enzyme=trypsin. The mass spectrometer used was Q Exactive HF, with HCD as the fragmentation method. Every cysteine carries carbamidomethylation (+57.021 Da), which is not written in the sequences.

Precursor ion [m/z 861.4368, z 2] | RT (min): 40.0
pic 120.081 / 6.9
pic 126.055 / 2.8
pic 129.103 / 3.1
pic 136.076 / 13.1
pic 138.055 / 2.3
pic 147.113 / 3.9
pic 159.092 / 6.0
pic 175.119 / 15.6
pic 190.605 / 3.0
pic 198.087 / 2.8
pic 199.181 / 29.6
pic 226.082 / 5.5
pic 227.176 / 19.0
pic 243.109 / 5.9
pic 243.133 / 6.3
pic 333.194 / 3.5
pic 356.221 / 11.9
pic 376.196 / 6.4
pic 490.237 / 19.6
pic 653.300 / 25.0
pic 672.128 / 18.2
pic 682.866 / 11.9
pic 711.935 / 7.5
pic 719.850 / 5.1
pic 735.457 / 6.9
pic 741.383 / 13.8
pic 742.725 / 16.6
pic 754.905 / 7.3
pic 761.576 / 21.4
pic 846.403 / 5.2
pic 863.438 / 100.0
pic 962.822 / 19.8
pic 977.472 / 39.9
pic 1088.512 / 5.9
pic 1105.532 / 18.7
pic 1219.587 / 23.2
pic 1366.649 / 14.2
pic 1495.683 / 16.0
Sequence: IIEFNQNPLYNNSR
ID confidence: almost certain
Modifications: none | Precursor mass error: +3.3 ppm | Share of listed intensity explained: 70% | Bond coverage: 10 of 13 | Order not fixed by the main ion series: P8-L9, N12-S13
Identified fragments: imm(F) 120.081, imm(Y) 136.076, y1 175.119, a2 199.181, b2 227.176, internal NQ 243.109, internal IE 243.133, b3 356.221, y3 376.196, y4 490.237, y5 653.300, y7-NH3 846.403, y7 863.438, y8 977.472, y9-NH3 1088.512, y9 1105.532, y10 1219.587, y11 1366.649, y12 1495.683